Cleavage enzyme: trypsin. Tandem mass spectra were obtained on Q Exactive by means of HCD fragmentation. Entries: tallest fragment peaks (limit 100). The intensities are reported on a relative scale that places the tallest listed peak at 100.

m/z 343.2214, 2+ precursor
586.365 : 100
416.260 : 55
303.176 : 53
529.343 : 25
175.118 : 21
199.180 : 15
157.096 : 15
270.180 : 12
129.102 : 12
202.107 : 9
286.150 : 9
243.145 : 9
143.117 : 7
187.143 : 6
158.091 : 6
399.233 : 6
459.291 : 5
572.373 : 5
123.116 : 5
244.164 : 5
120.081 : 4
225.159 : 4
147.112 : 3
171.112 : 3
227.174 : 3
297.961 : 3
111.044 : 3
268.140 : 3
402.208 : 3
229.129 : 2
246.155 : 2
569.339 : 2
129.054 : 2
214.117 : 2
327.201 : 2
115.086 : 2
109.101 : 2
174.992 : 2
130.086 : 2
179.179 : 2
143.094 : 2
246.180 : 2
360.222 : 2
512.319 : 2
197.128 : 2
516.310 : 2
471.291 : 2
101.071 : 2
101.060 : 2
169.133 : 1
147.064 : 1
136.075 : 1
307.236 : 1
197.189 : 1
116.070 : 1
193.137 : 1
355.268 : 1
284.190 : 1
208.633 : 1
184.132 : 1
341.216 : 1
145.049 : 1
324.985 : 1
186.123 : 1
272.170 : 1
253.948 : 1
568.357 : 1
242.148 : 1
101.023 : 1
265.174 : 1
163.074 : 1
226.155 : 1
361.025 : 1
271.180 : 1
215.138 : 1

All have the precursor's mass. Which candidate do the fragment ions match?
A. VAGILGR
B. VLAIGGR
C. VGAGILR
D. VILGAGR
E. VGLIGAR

Answer: E
Matched b and y ion counts: 4 for A, 2 for B, 5 for C, 3 for D and 10 for E.

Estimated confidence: 0.98
What each peak is: 175.118 (y1+); 246.155 (y2+); 303.176 (y3+); 416.260 (y4+); 208.633 (y4++); 529.343 (y5+); 265.174 (y5++); 586.365 (y6+); 157.096 (b2+); 270.180 (b3+); 158.091 (y1-NH3+); 229.129 (y2-NH3+); 286.150 (y3-NH3+); 399.233 (y4-NH3+); 512.319 (y5-NH3+); 569.339 (y6-NH3+); 129.102 (a2+); 143.117 (GL-CO internal); 171.112 (GL internal); 199.180 (LI-CO internal); 227.174 (LI internal); 242.148 (IGA internal); 341.216 (GLIG internal)